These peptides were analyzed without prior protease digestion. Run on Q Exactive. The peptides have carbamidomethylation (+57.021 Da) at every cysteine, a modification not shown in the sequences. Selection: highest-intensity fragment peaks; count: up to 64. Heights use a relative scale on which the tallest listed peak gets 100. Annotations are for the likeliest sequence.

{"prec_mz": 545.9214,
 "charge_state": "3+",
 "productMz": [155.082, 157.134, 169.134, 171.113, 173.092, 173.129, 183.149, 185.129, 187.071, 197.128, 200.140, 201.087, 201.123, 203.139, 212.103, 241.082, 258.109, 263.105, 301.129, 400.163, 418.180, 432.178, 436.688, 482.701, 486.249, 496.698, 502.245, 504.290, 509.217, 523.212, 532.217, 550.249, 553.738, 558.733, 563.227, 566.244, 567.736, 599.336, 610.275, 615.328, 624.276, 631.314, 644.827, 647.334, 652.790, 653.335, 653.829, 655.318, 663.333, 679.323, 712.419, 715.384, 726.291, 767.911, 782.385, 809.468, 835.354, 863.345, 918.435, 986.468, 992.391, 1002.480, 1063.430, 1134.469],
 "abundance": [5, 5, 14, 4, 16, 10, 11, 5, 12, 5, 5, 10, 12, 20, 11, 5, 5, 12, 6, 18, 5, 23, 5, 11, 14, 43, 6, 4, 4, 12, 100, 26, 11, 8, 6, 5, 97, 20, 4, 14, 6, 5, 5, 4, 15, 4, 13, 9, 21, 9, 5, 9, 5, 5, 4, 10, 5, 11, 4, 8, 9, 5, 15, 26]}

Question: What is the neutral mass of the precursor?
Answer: Multiplying (m/z − 1.00728) by 3 gives a neutral mass of 1634.742 Da.

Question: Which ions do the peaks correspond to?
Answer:
mz,ion
532.217,b8^2
567.736,b9^2
496.698,b7^2
1134.469,b9
432.178,b6^2
203.139,y2
400.163,b3
173.092,internal EA-CO
652.790,b11^2
1063.430,b8
187.071,internal GE
523.212,b8-H2O^2
263.105,b2
863.345,b6
201.087,internal EA
992.391,b7
558.733,b9-H2O^2
301.129,internal HY
563.227,b4
624.276,b10^2
258.109,internal GEA
726.291,b5
185.129,y2-H2O
835.354,a6
171.113,internal LG

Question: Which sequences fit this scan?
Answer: FDHYYHEAALGEAL [firm]

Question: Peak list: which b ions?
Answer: b2, b3, b4, b5, b6, b7, b8, b9, b10 and b11.

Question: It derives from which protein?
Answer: Carboxypeptidase D (Cpd, O89001, Mus musculus), residues 60 to 73.

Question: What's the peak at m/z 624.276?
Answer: The peak at m/z 624.276 comes from b10^2, that is, the first 10 residues (FDHYYHEAAL), charge 2+.